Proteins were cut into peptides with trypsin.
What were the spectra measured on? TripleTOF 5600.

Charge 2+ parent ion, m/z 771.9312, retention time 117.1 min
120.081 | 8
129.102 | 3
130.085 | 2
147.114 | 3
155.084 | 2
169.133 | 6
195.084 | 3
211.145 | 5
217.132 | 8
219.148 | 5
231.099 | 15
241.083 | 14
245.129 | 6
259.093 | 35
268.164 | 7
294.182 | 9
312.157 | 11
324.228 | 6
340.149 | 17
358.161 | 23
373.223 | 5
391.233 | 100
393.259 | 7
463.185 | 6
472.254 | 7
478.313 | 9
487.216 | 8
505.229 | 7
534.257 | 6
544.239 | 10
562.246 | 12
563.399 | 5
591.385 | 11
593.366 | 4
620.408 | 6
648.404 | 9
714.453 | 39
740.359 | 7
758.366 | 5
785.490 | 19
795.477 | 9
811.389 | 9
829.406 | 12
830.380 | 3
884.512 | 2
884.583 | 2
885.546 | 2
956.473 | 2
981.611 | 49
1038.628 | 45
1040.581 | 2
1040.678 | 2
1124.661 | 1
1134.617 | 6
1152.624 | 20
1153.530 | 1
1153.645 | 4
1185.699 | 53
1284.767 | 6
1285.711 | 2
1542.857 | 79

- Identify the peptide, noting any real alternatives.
  EEVFGPVAPLIPFK (prob. 99%)

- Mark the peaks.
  {"147.114": "y1", "294.182": "y2", "391.233": "y3", "714.453": "y6", "785.490": "y7", "981.611": "y9", "1038.628": "y10", "1185.699": "y11", "1284.767": "y12", "259.093": "b2", "358.161": "b3", "505.229": "b4", "562.246": "b5", "758.366": "b7", "829.406": "b8", "1152.624": "b11", "129.102": "y1-H2O", "130.085": "y1-NH3", "373.223": "y3-H2O", "241.083": "b2-H2O", "340.149": "b3-H2O", "487.216": "b4-H2O", "544.239": "b5-H2O", "740.359": "b7-H2O", "811.389": "b8-H2O", "1134.617": "b11-H2O", "231.099": "a2", "534.257": "a5", "1542.857": "parent", "211.145": "internal PL", "217.132": "internal PF-CO", "245.129": "internal PF", "268.164": "internal PVA", "324.228": "internal PLI", "591.385": "internal PVAPLI", "120.081": "imm F"}

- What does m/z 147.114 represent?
  m/z 147.114 is labelled y1, which refers to the last residue (K), charge 1+.

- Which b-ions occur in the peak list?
  b2, b3, b4, b5, b7, b8 and b11.

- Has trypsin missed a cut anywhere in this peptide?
  There are none.

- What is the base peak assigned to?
  You are looking at y3 at m/z 391.233, which corresponds to the last 3 residues (PFK), charge 1+.